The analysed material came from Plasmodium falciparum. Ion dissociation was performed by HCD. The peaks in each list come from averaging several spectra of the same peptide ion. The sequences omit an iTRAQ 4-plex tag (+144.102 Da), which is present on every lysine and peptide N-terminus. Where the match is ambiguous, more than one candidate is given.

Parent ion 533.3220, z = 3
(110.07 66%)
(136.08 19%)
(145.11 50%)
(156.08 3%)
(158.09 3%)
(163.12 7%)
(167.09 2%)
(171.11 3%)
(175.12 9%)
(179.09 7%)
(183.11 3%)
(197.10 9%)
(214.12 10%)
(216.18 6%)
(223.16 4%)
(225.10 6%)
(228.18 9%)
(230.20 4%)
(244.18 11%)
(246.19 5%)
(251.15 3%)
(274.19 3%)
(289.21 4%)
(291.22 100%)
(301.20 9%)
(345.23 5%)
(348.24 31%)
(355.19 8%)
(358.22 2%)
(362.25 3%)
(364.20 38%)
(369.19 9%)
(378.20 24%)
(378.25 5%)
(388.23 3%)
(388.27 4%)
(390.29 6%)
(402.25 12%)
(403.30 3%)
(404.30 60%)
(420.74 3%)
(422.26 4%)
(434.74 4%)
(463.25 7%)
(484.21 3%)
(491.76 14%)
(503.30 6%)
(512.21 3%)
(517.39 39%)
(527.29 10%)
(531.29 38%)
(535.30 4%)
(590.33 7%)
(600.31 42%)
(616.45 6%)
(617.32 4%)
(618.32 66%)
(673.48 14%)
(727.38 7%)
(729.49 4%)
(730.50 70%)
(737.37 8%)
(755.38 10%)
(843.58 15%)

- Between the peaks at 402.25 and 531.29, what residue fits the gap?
  Between the peaks lies a gap of 129.04, matching glutamate (E), for which the residue mass is 129.04.

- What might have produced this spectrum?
  VTGESHIGGVLLK
Conf.: very high, 99%

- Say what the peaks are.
  291.22 y_1, 404.30 y_2, 517.39 y_3, 616.45 y_4, 673.48 y_5, 730.50 y_6, 843.58 y_7, 244.18 b_1, 345.23 b_2, 402.25 b_3, 531.29 b_4, 618.32 b_5, 755.38 b_6, 378.20 b_6²⁺, 434.74 b_7²⁺, 463.25 b_8²⁺, 491.76 b_9²⁺, 274.19 y_1-NH3, 600.31 b_5-H2O, 737.37 b_6-H2O, 369.19 b_6-H2O²⁺, 216.18 a_1, 503.30 a_4, 590.33 a_5, 727.38 a_6, 171.11 internal-IG, 197.10 internal-SH-CO, 214.12 internal-GGV, 223.16 internal-HI-CO, 225.10 internal-SH, 251.15 internal-HI, 110.07 imm. H, 145.11 tag ion

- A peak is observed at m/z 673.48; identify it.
  m/z 673.48: y_5, the last 5 residues (GVLLK), charge 1+.

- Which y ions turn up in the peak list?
  y1, y2, y3, y4, y5, y6 and y7.

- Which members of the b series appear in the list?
  b1, b2, b3, b4, b5, b6, b7, b8 and b9.